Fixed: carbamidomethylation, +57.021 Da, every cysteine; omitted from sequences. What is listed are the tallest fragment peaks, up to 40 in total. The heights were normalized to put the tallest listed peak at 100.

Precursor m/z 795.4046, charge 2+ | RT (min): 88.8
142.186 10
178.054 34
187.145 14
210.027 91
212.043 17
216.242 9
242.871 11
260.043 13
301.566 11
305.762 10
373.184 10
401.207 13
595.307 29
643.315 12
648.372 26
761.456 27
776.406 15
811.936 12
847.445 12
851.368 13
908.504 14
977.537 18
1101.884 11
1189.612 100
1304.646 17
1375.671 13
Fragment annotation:
648.372  y6
761.456  y7 +I
977.537  y9 +SE
1189.612  y11 +PD
595.307  y11^2
1304.646  y12 +D
1375.671  y13 +A
401.207  b4
187.145  a2
Best hit: LTADPDSEIATTSLR (fairly confident)
Mods: none; Chemical formula: C66H112N18O27; Error: +0.1 ppm; Precursor neutral mass: 1588.795 Da; Order taken from the database: L1-T2, P5-D6, S7-E8, A10-R15

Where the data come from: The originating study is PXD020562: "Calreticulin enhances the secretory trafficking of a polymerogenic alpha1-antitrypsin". The biological source of the sample is Homo sapiens. Recorded for this sample: strain: Huh7.5; material: hepatoma cells; treatment: transfected with eYFP-ATZ; extract: GFP-Trap pull-down of eYFP-ATZ. Proteins were subjected to digestion with trypsin. Fragmentation | HCD.